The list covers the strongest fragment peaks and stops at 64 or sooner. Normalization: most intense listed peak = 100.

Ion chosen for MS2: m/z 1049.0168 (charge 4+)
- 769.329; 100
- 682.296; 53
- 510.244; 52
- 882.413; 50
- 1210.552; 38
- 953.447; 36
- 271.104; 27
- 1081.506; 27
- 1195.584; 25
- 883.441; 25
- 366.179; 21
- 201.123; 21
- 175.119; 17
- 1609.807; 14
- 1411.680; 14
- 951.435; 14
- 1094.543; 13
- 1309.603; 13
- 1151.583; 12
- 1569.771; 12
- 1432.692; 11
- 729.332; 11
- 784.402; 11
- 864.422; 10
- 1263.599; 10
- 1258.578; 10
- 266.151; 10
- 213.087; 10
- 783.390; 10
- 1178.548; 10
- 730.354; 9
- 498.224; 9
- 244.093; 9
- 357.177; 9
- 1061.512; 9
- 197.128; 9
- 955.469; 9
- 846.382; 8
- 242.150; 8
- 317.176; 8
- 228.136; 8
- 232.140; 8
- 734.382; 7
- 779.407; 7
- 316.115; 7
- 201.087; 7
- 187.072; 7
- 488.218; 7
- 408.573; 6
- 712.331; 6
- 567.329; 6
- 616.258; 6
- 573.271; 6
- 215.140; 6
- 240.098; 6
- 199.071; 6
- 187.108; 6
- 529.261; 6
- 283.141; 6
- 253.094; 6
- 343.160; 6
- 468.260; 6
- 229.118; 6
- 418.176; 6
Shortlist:
1) SDIPVDRVPDTPANTYISITGEEIAQTVEQAISGDFMGR	strong
PTMs: none
Formula: C180H286N48O65S
Matched intensity: 57%
Cleavages seen: 13 of 38
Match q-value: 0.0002
Neutral mass: 4192.038 Da
Order not fixed by the main ion series: S1-R7, V8-D10, P12-T27, G34-D35, F36-M37
Peak identities:
- 769.329; 100 <y7>
- 682.296; 53 <y6>
- 510.244; 52 <y4>
- 882.413; 50 <y8>
- 1210.552; 38 <y11>
- 953.447; 36 <y9>
- 271.104; 27 <none>
- 1081.506; 27 <y10>
- 1195.584; 25 <b11>
- 883.441; 25 <none>
- 366.179; 21 <none>
- 201.123; 21 <internal IS>
- 175.119; 17 <y1>
- 1609.807; 14 <none>
- 1411.680; 14 <none>
- 951.435; 14 <none>
- 1094.543; 13 <b10>
- 1309.603; 13 <y12>
- 1151.583; 12 <none>
- 1569.771; 12 <none>
- 1432.692; 11 <none>
- 729.332; 11 <none>
- 784.402; 11 <none>
- 864.422; 10 <none>
- 1263.599; 10 <none>
- 1258.578; 10 <none>
- 266.151; 10 <none>
- 213.087; 10 <internal PD>
- 783.390; 10 <b7>
- 1178.548; 10 <none>
- 730.354; 9 <b14-H2O^2>
- 498.224; 9 <none>
- 244.093; 9 <none>
- 357.177; 9 <internal VEQ>
- 1061.512; 9 <none>
- 197.128; 9 <internal PV>
- 955.469; 9 <none>
- 846.382; 8 <none>
- 242.150; 8 <none>
- 317.176; 8 <none>
- 228.136; 8 <none>
- 232.140; 8 <y2>
- 734.382; 7 <none>
- 779.407; 7 <none>
- 316.115; 7 <internal GEE>
- 201.087; 7 <none>
- 187.072; 7 <internal GE>
- 488.218; 7 <none>
- 408.573; 6 <none>
- 712.331; 6 <none>
- 567.329; 6 <none>
- 616.258; 6 <none>
- 573.271; 6 <none>
- 215.140; 6 <internal IT>
- 240.098; 6 <none>
- 199.071; 6 <none>
- 187.108; 6 <none>
- 529.261; 6 <none>
- 283.141; 6 <internal PAN>
- 253.094; 6 <none>
- 343.160; 6 <none>
- 468.260; 6 <none>
- 229.118; 6 <internal DI>
- 418.176; 6 <none>

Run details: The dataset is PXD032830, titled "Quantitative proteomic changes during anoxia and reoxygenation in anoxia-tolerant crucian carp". Sample details: organism: Carassius carassius. Peptides were produced with trypsin as the protease. Which instrument? Q Exactive.